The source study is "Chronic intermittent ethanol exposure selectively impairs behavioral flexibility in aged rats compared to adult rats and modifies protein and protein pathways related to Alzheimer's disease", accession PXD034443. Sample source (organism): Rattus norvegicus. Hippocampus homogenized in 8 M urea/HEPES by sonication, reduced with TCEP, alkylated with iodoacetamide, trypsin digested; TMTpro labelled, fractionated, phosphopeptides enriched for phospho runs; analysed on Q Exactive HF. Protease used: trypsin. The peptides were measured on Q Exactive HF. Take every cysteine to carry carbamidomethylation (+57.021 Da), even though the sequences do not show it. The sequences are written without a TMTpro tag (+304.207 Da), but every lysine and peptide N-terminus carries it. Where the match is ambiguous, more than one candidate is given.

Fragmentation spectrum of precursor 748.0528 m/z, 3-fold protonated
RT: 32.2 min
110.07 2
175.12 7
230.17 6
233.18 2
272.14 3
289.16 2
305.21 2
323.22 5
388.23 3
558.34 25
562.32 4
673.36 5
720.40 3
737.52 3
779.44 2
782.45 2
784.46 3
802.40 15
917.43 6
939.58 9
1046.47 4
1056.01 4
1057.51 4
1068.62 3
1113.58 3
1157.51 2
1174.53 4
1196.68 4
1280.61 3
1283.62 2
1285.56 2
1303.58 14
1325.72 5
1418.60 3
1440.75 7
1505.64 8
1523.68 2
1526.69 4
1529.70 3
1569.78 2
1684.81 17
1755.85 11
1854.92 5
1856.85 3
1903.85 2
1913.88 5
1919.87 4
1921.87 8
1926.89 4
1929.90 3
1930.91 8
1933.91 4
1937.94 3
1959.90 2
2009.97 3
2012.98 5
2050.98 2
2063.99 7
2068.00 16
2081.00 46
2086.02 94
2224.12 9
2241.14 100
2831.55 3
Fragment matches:
175.12 y1+ +R
289.16 y2+ +N
388.23 y3+ +V
558.34 y5+ +AV
673.36 y6+ +D
802.40 y7+ +E
917.43 y8+ +D
1046.47 y9+ +E
1174.53 y10+ +Q
1303.58 y11+ +E
1418.60 y12+ +D
1505.64 y13+ +S
737.52 b1+ +K
939.58 b3+ +SD
1068.62 b4+ +E
1196.68 b5+ +Q
1325.72 b6+ +E
1440.75 b7+ +D
1569.78 b8+ +E
1684.81 b9+ +D
1755.85 b10+ +A
1854.92 b11+ +V
272.14 y2-NH3+
1157.51 y10-NH3+
1285.56 y11-H2O+
305.21 tag ion
First choice: KSDEQEDEDAVVNR
Probability: 99%
Error: -0.2 ppm